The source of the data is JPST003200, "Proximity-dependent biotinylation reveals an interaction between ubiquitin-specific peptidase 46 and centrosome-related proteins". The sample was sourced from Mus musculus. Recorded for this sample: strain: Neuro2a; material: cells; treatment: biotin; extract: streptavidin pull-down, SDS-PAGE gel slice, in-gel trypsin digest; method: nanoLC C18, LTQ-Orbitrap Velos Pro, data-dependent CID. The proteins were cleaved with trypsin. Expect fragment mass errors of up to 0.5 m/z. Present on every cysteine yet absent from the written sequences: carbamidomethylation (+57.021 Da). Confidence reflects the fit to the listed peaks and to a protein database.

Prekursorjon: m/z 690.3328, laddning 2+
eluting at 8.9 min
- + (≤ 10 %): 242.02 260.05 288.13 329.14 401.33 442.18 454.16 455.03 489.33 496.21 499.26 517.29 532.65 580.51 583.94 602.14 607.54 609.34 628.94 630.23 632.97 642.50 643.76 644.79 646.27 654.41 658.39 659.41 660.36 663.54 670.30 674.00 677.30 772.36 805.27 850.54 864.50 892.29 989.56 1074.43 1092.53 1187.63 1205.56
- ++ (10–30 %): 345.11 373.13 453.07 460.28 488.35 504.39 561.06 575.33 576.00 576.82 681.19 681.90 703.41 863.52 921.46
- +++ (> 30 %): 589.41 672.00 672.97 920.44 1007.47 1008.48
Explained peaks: y2 +LR (288.13), y3 +L (401.33), y4 +S (488.35), y5 +S (575.33), y6 +Q (703.41), y7 +C (863.52), y8 +G (920.44), y9 +S (1007.47), y9++ (504.39), y10++ +L (561.06), y11++ +G (589.41), y12++ +S (632.97), b3 +DSG (260.05), b4 +L (373.13), b5 +S (460.28), b6 +G (517.29), b7 +C (677.30), b8 +Q (805.27), b9 +S (892.29), b11 +SL (1092.53), b12 +L (1205.56), y9-H2O (989.56), b3-H2O (242.02), b5-H2O (442.18), b6-H2O (499.26), b11-H2O (1074.43), b12-H2O (1187.63), a4 (345.11), precursor-H2O++ (681.19), y4 13C (489.33), y7 13C (864.50), y8 13C (921.46), y9 13C (1008.48)
Best hit: DSGLSGCQSSLLR
How sure: 99%
Modifications: only the fixed ones
Matched intensity: 67%
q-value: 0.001
Taxon: Mus musculus
Observed mass: 1378.651 Da
Residues the ladder does not order: none